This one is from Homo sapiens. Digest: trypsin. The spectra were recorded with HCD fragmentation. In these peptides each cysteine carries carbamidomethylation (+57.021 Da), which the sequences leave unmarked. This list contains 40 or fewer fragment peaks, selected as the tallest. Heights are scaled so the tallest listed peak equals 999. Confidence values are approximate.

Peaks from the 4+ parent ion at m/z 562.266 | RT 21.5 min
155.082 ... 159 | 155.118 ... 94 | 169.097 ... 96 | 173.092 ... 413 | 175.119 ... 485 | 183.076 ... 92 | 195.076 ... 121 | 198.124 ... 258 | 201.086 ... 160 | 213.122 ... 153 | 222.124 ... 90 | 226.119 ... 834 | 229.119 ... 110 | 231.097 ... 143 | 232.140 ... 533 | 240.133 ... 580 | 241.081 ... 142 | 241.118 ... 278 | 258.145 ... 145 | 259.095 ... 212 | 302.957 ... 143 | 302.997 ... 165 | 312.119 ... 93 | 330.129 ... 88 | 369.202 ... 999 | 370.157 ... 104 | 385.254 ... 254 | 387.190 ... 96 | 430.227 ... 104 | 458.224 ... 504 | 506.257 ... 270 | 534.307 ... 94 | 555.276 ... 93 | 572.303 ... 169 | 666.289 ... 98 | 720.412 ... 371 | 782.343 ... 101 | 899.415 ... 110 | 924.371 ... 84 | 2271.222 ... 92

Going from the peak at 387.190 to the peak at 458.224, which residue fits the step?
Subtraction gives 71.034, which matches the residue mass of alanine (A) (71.037).

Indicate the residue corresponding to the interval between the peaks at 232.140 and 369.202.
The difference is 137.062, which corresponds to histidine (H), residue mass 137.059.

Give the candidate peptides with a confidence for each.
KEEAPQSEAPRVEECHHGR
Conf.: secure
Not ruled out: none in contention

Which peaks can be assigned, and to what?
169.097 -> internal AP | 173.092 -> internal EA-CO | 175.119 -> y1 | 183.076 -> internal EA-H2O | 198.124 -> internal PQ-CO | 201.086 -> internal EA | 226.119 -> internal PQ | 229.119 -> internal VE | 232.140 -> y2 | 240.133 -> b2-H2O | 241.118 -> b2-NH3 | 258.145 -> b2 | 312.119 -> internal EEA-H2O | 330.129 -> internal EEA | 369.202 -> y3 | 370.157 -> b3-NH3 | 387.190 -> b3 | 430.227 -> a4 | 458.224 -> b4 | 506.257 -> y4 | 555.276 -> b5 | 666.289 -> y5 | 899.415 -> b8 | 924.371 -> y7

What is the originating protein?
Protein ITPRID2 (ITPRID2, P28290), residues 809 to 827.

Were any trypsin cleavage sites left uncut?
2: after K1 and R11.

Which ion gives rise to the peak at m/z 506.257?
m/z 506.257 = y4; the last 4 residues (HHGR), charge 1+.

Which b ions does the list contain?
b2, b3, b4, b5 and b8.